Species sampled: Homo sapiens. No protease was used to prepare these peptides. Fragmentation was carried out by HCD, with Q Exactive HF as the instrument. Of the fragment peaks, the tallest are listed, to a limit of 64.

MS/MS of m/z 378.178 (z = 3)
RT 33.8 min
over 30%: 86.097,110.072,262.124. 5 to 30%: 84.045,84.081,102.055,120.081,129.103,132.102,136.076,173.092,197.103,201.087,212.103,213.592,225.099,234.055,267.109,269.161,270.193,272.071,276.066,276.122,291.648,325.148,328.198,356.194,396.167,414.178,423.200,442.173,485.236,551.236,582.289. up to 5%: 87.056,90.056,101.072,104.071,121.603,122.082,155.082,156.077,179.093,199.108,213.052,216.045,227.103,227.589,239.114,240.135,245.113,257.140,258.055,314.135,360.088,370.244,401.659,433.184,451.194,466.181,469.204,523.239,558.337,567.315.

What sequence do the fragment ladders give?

The precursor ion at m/z 378.178 carries charge 3+, so its neutral mass is 1131.512 Da.

y ions in order from the C-terminus, measured from water plus a proton (19.018):
y1 132.102: +113.084 = L/I
y2 269.161: +137.059 = H
y3 356.194: +87.033 = S
y4 485.236: +129.042 = E
y5 582.289: +97.053 = P
From the end of the y ladder to the whole peptide (MH+): 550.23 = an open gap

Stepping through the b ions from the N-terminus, beginning from a proton (1.007):
b2 267.109: +266.102 = a gap that fits E + H (order open)
b3 414.178: +147.069 = F
b4 551.236: +137.058 = H

Together the steps give [266.102]FHPESHL, with each open stretch written as its mass. L stands for leucine or isoleucine, which have the same mass.

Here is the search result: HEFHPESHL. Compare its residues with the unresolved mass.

266.102 Da is HE, whose residues add up to 266.102.
The peptide's calculated mass is 1131.510 Da.

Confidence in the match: 99%
Assignments: immonium H 110.072 | immonium L/I 86.097 | y1 132.102 | y5(2+) 291.648 | b2 267.109 | b3-18 396.167 | b3 414.178 | immonium E-18 84.045 | immonium E 102.055 | y5 582.289 | y2 269.161 | int. SH-28 197.103 | y3 356.194 | b4(2+) 276.122 | b4 551.236 | int. SH 225.099 | immonium F 120.081 | y4 485.236 | int. HPES 451.194 | a4 523.239 | a2 239.114 | int. PES 314.135 | int. PE-28 199.108 | int. PE 227.103